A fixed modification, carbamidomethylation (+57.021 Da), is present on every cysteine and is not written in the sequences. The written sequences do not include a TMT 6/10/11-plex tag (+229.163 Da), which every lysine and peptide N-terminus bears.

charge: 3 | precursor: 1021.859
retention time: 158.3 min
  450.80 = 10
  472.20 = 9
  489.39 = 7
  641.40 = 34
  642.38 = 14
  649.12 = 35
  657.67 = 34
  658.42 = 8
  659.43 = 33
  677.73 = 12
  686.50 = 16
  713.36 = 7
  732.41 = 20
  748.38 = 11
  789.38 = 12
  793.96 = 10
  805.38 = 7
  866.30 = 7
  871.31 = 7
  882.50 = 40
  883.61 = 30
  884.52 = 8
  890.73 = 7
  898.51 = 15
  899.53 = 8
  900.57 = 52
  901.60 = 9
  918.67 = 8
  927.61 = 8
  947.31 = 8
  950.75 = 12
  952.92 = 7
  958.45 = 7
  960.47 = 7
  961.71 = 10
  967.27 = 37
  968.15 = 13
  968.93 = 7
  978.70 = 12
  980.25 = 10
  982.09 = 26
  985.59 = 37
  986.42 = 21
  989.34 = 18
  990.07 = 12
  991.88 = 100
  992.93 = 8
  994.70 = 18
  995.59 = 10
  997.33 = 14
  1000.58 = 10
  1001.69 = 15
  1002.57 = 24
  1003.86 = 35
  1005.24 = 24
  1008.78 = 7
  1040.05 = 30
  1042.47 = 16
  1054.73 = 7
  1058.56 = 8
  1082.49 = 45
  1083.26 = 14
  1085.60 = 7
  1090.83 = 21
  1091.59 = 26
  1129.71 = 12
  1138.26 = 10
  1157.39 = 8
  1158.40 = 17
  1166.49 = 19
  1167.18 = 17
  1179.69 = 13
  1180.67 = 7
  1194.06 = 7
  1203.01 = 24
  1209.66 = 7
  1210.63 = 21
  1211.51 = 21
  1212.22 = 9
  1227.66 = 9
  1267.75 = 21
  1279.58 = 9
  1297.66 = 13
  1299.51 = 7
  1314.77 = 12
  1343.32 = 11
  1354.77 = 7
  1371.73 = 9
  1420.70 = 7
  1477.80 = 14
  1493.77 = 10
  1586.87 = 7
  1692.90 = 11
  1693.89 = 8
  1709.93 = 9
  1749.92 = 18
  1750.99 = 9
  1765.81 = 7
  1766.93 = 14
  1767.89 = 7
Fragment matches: 450.80 = y7²⁺, 641.40 = y4-H2O, 659.43 = y4, 686.50 = y12²⁺, 713.36 = y5-NH3, 732.41 = b6, 789.38 = b7, 793.96 = y15²⁺, 882.50 = y7-H2O, 900.57 = y7, 901.60 = y7 13C, 918.67 = y18-H2O²⁺, 927.61 = y18²⁺, 985.59 = b9, 986.42 = b9 13C, 1002.57 = y20-H2O²⁺, 1040.05 = y21²⁺, 1042.47 = b10, 1082.49 = b23²⁺, 1138.26 = y23²⁺, 1194.06 = b26-H2O²⁺, 1210.63 = b12, 1267.75 = b13, 1314.77 = y11, 1354.77 = y12-NH3, 1371.73 = y12, 1477.80 = b15, 1586.87 = y15, 1692.90 = b18, 1693.89 = b18 13C, 1749.92 = b19, 1750.99 = b19 13C
Peptide matches:
1) GSDGSVGPVGPAGPIGSAGPP(+15.99)GFP(+15.99)GAP(+15.99)GP(+15.99)K: 35%
Observed mass: 3062.555 Da

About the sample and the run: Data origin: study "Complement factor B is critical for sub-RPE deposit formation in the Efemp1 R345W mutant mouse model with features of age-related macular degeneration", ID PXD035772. The specimen is from Mus musculus. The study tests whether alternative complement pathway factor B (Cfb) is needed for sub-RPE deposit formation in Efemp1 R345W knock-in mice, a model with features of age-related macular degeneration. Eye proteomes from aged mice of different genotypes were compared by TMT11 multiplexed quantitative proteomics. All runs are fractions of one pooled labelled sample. The protease here was trypsin. Instrument: Orbitrap Fusion Lumos; fragmentation: CID. The fragment scans are low resolution (about ±0.5 m/z).